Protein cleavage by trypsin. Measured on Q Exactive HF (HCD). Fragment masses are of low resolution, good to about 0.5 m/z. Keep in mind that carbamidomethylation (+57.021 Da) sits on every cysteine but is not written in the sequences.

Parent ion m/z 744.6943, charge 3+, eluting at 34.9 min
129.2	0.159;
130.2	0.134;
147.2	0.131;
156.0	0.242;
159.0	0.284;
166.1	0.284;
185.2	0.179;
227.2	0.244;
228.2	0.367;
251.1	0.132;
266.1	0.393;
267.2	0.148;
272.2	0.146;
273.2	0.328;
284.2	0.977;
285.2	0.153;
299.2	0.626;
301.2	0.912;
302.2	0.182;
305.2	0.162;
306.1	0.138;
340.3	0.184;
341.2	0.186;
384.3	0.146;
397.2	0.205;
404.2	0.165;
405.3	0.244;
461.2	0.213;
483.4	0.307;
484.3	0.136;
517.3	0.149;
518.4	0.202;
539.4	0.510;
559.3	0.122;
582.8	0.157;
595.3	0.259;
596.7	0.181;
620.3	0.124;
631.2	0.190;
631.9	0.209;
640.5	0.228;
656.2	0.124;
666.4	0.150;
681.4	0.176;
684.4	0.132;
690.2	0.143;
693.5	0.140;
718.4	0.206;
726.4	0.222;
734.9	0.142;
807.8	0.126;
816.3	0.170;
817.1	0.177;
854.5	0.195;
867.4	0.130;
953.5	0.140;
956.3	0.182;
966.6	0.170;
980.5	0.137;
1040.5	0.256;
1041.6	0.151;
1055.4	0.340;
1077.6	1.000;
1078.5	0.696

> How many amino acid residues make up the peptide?
A total of 19 residues.

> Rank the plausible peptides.
YHCTHEAGVHSVGLTWIHK - 99%

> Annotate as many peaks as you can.
284.2 → y(2)+
301.2 → b(2)+
266.1 → y(2)-H2O+
1055.4 → b(9)+
273.2 → a(2)+
159.0 → imm W
1040.5 → y(9)+
640.5 → b(11)++
461.2 → b(3)+
718.4 → b(13)++
397.2 → y(3)+
854.5 → y(7)+
631.2 → b(11)-H2O++
956.3 → b(8)+
596.7 → b(10)++
816.3 → b(15)-H2O++
966.6 → y(17)++
1041.6 → y(9)+ isotope
953.5 → y(8)+
684.4 → y(5)+
147.2 → y(1)+

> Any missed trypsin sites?
There are none.

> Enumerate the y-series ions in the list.
y1, y2, y3, y5, y7, y8, y9 and y17.